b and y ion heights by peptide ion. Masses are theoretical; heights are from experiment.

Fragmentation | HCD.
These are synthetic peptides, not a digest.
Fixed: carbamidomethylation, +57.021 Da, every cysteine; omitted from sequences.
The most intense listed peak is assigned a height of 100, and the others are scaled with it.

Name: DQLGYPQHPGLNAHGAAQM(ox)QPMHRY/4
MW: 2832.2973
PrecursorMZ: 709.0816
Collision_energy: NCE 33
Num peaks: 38
182.081 4 y1+
235.116 6 y5+++
238.124 1 y3++
244.093 100 b2+
338.182 8 y2+
352.171 5 y5++
357.177 10 b3+
414.198 9 b4+
475.241 8 y3+
489.718 2 y7++
589.266 1 y9++
606.282 5 y4+
619.299 2 b18+++
632.298 4 y17+++
653.295 4 y11++
674.314 1 b6+
677.984 6 y18+++
696.339 4 b13++
703.334 39 y5+
721.824 5 y12++
753.022 23 y20+++
757.343 2 y13++
807.376 3 y21+++
814.364 3 y14++
826.383 4 y22+++
831.393 6 y6+
864.078 4 y23+++
864.416 6 b17++
899.417 6 y16++
939.432 6 b8+
947.944 35 y17++
978.428 3 y7+
1016.473 5 y18++
1106.487 2 y8+
1114.519 1 b21++
1129.029 2 y20++
1177.524 2 y9+
1305.583 3 y11+

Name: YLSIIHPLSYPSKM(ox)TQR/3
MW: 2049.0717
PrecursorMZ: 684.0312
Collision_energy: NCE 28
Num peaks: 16
175.119 19 y1+
277.155 12 b2+
364.187 4 b3+
432.224 5 y7++
662.340 42 y11++
679.356 4 y5+
730.869 20 y12++
766.388 5 y6+
787.411 14 y13++
843.953 12 y14++
863.440 10 y7+
887.469 100 y15++
938.487 6 b16++
944.011 6 y16++
1187.646 3 b10+
1323.673 10 y11+

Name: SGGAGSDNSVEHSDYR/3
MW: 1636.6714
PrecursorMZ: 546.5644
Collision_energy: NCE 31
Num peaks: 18
145.061 26 b2+
175.119 13 y1+
202.082 53 b3+
273.119 11 b4+
338.182 68 y2+
453.209 8 y3+
496.725 7 y8++
540.241 17 y4+
553.747 16 y9++
611.260 17 y10++
654.776 23 y11++
677.300 15 y5+
683.287 100 y12++
718.805 20 y13++
747.316 33 y14++
775.827 16 y15++
806.343 20 y6+
905.411 13 y7+

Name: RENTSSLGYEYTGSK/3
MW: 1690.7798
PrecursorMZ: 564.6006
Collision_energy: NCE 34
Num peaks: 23
147.113 13 y1+
234.145 11 y2+
251.124 2 b4++
286.151 4 b2+
291.166 31 y3+
392.214 43 y4+
400.194 13 b3+
423.209 1 b8++
424.195 3 y7++
501.242 17 b4+
509.248 1 y9++
555.277 55 y5+
588.274 18 b5+
675.306 100 b6+
684.320 54 y6+
788.390 17 b7+
845.411 42 b8+
847.383 29 y7+
904.405 75 y8+
1008.474 3 b9+
1017.489 6 y9+
1104.521 4 y10+
1137.517 3 b10+

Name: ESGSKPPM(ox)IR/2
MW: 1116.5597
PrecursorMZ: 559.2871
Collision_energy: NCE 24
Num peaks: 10
175.119 3 y1+
274.103 7 b3+
361.135 12 b4+
379.223 2 y6++
451.250 16 y8++
489.230 15 b5+
494.766 30 y9++
629.344 100 y5+
757.439 7 y6+
943.455 2 b9+

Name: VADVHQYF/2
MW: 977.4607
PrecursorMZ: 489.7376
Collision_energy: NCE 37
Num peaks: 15
166.086 100 y1+
171.113 76 b2+
261.637 1 b5++
286.140 28 b3+
325.666 4 b6++
329.150 11 y2+
385.208 4 b4+
457.208 15 y3+
522.267 25 b5+
594.267 51 y4+
650.326 20 b6+
693.336 14 y5+
808.362 11 y6+
813.389 1 b7+
879.400 18 y7+

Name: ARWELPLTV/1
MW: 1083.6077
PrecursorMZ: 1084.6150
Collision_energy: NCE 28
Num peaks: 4
228.146 23 b2+
429.271 100 y4+
543.267 70 b4+
656.352 86 b5+

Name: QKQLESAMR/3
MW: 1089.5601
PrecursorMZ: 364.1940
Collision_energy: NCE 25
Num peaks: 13
175.119 18 y1+
189.102 1 y3++
232.618 3 y4++
257.161 1 b2+
306.159 22 y2+
377.197 25 y3+
385.219 5 b3+
464.229 100 y4+
481.758 5 y8++
498.303 1 b4+
593.271 24 y5+
706.355 8 y6+
834.414 4 y7+

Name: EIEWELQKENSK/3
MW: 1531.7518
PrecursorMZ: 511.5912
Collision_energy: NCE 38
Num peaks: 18
147.113 30 y1+
234.145 40 y2+
243.134 17 b2+
303.166 7 y5++
348.188 51 y3+
367.196 5 y6++
423.738 26 y7++
477.230 77 y4+
488.259 21 y8++
558.256 4 b4+
581.299 19 y9++
593.293 4 b9++
605.325 100 y5+
645.820 8 y10++
733.384 48 y6+
846.468 63 y7+
975.511 40 y8+
1161.590 2 y9+